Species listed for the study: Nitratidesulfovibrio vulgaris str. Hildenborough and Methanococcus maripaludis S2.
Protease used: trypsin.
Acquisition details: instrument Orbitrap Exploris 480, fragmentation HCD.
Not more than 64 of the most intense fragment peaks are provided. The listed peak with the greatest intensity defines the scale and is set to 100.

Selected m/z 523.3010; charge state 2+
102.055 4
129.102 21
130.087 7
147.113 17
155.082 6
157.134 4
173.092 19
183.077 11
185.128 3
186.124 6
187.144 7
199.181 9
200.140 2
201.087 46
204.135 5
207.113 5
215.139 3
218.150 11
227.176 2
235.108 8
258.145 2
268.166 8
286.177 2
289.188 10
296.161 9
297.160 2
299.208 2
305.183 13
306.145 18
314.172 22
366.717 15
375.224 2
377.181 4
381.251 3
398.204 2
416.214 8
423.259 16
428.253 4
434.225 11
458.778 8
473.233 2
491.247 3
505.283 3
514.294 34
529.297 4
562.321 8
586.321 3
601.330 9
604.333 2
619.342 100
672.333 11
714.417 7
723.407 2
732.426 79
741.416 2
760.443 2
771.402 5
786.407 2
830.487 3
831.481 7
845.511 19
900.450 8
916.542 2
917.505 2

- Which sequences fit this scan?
  EAIIGKETGK (near certain, 99%)

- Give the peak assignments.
  y1 (147.113), y2 (204.135), y3 (305.183), y4 (434.225), y5 (562.321), y6 (619.342), y7 (732.426), y7^2 (366.717), y8 (845.511), y8^2 (423.259), y9 (916.542), y9^2 (458.778), b2 (201.087), b3 (314.172), b7 (741.416), y1-H2O (129.102), y1-NH3 (130.087), y2-H2O (186.124), y4-H2O (416.214), y6-H2O (601.330), y7-H2O (714.417), b2-H2O (183.077), b3-H2O (296.161), b7-H2O (723.407), a1 (102.055), a2 (173.092), a3 (286.177), precursor-H2O^2 (514.294), int. AI-CO (157.134), int. AI (185.128), int. II-CO (199.181), int. II (227.176), int. KE (258.145), int. IGK (299.208), int. IGKE (428.253)

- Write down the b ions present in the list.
  b2, b3 and b7.

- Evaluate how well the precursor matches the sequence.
  The computed m/z is 523.2980; the error is therefore +5.7 ppm.